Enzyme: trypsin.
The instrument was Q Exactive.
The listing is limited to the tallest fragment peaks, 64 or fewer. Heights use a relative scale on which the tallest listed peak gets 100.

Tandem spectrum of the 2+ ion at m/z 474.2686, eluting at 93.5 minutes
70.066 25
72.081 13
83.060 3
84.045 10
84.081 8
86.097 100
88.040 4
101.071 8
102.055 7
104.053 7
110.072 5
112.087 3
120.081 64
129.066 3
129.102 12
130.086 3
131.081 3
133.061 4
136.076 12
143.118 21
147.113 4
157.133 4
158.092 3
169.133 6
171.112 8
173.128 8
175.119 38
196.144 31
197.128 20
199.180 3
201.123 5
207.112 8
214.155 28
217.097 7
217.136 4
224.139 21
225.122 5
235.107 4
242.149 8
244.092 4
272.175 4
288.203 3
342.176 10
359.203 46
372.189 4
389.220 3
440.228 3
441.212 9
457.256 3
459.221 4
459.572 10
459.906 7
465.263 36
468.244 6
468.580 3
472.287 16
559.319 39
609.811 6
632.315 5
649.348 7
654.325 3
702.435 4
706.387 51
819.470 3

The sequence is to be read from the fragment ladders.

With m/z 474.2686 and charge 2+, the precursor has a neutral mass of 946.523 Da.

y series, C-terminal residue first, counted from water plus a proton (19.018):
y1 175.119: +156.101 = R
y3 359.203: +184.084 = a gap that may be P + S (this step gives no order)
y4 472.287: +113.084 = L/I
y5 559.319: +87.032 = S
y6 706.387: +147.068 = F
y7 819.470: +113.083 = L/I
Step from the last y ion to MH+: 128.06 = Q

The b ladder begins at 1.007 (a proton) and is read from the N-terminus:
b2 242.149: +241.142 = a gap that may be L/I + Q (this step gives no order)
b3 389.220: +147.071 = F

Combined: QLFSL[184.084]R. These steps give only the mass of each gap. Mass does not tell L from I, so L stands for either.

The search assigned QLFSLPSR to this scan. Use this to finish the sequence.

184.084: PS, 184.085 by calculation
Calculated mass 946.524 Da; observed 946.523 Da.

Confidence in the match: near certain, 99%
Ions assigned:
70.066,P immonium
84.045,Q-NH3 immonium
86.097,L/I immonium
101.071,a1
112.087,R-NH3 immonium
120.081,F immonium
158.092,y1-NH3
173.128,internal SL-CO
175.119,y1
201.123,internal SL
207.112,internal FS-CO
214.155,a2
217.097,internal FS-H2O
224.139,b2-H2O
225.122,b2-NH3
235.107,internal FS
242.149,b2
342.176,y3-NH3
359.203,y3
372.189,b3-NH3
389.220,b3
459.221,b4-NH3
465.263,precursor-H2O++
472.287,y4
559.319,y5
706.387,y6
819.470,y7